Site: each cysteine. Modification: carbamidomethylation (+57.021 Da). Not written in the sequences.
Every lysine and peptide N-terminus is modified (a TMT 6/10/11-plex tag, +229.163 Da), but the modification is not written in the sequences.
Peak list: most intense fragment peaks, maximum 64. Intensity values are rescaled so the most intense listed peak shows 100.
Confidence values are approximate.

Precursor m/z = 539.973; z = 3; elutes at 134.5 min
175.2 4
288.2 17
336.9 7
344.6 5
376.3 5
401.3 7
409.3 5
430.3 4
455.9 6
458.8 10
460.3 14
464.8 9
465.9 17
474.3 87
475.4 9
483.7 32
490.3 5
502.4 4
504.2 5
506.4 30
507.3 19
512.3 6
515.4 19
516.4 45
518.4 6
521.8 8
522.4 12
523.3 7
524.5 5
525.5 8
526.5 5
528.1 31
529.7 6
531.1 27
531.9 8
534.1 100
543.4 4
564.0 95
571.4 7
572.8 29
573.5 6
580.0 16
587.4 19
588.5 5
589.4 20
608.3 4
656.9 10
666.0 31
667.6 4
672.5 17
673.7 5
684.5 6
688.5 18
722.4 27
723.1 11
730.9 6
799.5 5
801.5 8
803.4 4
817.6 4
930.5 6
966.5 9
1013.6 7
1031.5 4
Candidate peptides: {"LSLEEETLWLR": 0.99}
Formula: C71[13C]4H121N16[15N]O22
Intensity explained: 63%
Bond coverage: 9 of 10
From protein: N-alpha-acetyltransferase 25, NatB auxiliary subunit (NAA25, Q14CX7)
Location: 678-688
Taxon: Homo sapiens
Measured neutral mass: 1616.897 Da
Peak identities: 175.2 -> y1 | 288.2 -> y2 | 409.3 -> y6^2+ | 430.3 -> b2 | 464.8 -> y7-H2O^2+ | 465.9 -> b6^2+ | 474.3 -> y3 | 475.4 -> y3 isotope | 515.4 -> a3 | 516.4 -> b7^2+ | 525.5 -> b3-H2O | 534.1 -> prec-H2O^3+ | 543.4 -> b3 | 564.0 -> b8-H2O^2+ | 572.8 -> b8^2+ | 587.4 -> y4 | 588.5 -> y4 isotope | 656.9 -> b9-H2O^2+ | 666.0 -> b9^2+ | 672.5 -> b4 | 688.5 -> y5 | 722.4 -> b10^2+ | 799.5 -> y6-H2O | 801.5 -> b5 | 817.6 -> y6 | 930.5 -> b6 | 1013.6 -> b7-H2O | 1031.5 -> b7

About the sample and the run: The biological material was derived from Homo sapiens. Proteolytic enzyme: trypsin. Mass spectrometer: Orbitrap Fusion Lumos. Fragmentation method: CID. Fragments were measured at unit resolution, so match them within 0.5 m/z.